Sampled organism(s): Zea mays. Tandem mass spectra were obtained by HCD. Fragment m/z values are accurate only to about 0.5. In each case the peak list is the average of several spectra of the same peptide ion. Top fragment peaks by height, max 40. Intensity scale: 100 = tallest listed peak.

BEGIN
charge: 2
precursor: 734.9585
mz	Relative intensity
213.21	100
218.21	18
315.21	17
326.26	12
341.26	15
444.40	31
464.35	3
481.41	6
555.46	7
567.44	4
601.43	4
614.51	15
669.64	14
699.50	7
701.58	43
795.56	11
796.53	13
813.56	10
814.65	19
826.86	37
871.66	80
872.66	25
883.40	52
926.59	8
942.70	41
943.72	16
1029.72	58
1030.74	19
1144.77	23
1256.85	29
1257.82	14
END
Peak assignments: 218.21 [y2 +AK], 444.40 [y4 +LL], 614.51 [y6 +AV], 701.58 [y7 +S], 814.65 [y8 +L], 871.66 [y9 +G], 942.70 [y10 +A], 1029.72 [y11 +S], 1256.85 [y13 +IN], 213.21 [b2 +LV], 326.26 [b3 +I], 926.59 [b10], 796.53 [y8-H2O], 669.64 [y14-H2O^2+], 872.66 [y9 13C], 943.72 [y10 13C], 1030.74 [y11 13C], 1257.82 [y13 13C]
Sequences that fit:
* LVINSAGLSAVLLAK: almost certain
Chemical formula: C67H121N17O19
Calculated monoisotopic mass: 1467.9025 Da
Share of listed intensity explained: 74%
Bond coverage: 11 of 14